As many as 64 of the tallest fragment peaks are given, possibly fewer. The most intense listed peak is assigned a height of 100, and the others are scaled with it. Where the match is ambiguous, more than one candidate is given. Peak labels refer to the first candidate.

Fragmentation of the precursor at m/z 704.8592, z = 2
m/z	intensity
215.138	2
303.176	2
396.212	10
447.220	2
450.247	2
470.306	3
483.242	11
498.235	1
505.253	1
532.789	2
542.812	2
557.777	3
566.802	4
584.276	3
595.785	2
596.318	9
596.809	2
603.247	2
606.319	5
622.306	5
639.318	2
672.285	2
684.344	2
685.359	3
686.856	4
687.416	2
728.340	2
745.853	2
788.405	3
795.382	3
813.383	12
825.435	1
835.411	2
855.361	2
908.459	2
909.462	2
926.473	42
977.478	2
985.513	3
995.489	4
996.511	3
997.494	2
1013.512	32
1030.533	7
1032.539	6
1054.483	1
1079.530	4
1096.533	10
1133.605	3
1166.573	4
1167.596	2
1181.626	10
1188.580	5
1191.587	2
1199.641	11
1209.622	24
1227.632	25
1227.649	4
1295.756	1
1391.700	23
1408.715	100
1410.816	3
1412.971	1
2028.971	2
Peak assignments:
y(2) +K(+86.04)Y 396.212
y(3) +S 483.242
y(4) +I 596.318
y(6) +TQ 825.435
y(9) +GFH 1166.573
b(4) 447.220
b(5) +H 584.276
b(7) +TQ 813.383
b(8) +I 926.473
b(9) +S 1013.512
b(10) +K(+86.04) 1227.632
y(10)-H2O^2+ 639.318
b(7)-H2O 795.382
b(8)-H2O 908.459
b(8)-NH3 909.462
b(9)-H2O 995.489
b(10)-H2O 1209.622
a(2) 215.138
a(10) 1199.641
Peptide call: LEGFHTQISK(+86.04)Y
Reliability: 90%
Other contenders: none
Theoretical neutral mass: 1407.7034 Da | Mass error: +0.3 ppm | Explained intensity: 44% | Bonds covered: 7 of 10 | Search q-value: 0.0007 | Protein match: Proteasome activator complex subunit 1 (Psme1, P97371) | Location: 167-177 | Taxon: Mus musculus | Observed mass: 1407.704 Da | Peptide ends: one end was not made by the enzyme | Order not shown by the fragments: L1-E2, G3-F4, T6-Q7

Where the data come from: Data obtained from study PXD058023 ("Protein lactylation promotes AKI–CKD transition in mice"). Sample organism: Mus musculus. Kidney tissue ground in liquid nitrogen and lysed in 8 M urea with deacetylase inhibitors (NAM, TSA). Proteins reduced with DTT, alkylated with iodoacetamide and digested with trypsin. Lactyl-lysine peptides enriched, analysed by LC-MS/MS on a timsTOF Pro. Digestion of the proteins employed trypsin. Instrument for these spectra: timsTOF Pro. The software merged each recognised isotope cluster into one peak at charge 1.